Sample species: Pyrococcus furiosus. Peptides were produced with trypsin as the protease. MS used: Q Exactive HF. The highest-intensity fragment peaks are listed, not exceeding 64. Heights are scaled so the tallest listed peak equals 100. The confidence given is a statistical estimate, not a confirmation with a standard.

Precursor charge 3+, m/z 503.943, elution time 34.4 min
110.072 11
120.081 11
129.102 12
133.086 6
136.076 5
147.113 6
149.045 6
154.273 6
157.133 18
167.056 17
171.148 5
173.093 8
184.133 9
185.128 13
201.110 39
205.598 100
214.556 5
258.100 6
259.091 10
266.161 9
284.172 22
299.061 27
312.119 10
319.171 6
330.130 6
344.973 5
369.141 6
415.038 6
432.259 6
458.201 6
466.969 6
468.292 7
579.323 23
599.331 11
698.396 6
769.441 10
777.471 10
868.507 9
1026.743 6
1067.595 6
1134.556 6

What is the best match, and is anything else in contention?
IAEEAGAVAVMALHK, 0.99

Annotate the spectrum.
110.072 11 immonium H
120.081 11 ?
129.102 12 y1-H2O
133.086 6 ?
136.076 5 ?
147.113 6 y1
149.045 6 ?
154.273 6 ?
157.133 18 a2
167.056 17 ?
171.148 5 ?
173.093 8 ?
184.133 9 ?
185.128 13 b2
201.110 39 ?
205.598 100 ?
214.556 5 ?
258.100 6 ?
259.091 10 ?
266.161 9 y2-H2O
284.172 22 y2
299.061 27 ?
312.119 10 int. AEE-H2O
319.171 6 ?
330.130 6 int. AEE
344.973 5 ?
369.141 6 ?
415.038 6 ?
432.259 6 ?
458.201 6 ?
466.969 6 ?
468.292 7 y4
579.323 23 ?
599.331 11 y5
698.396 6 y6
769.441 10 y7
777.471 10 ?
868.507 9 y8
1026.743 6 ?
1067.595 6 y11
1134.556 6 ?

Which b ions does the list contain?
b2.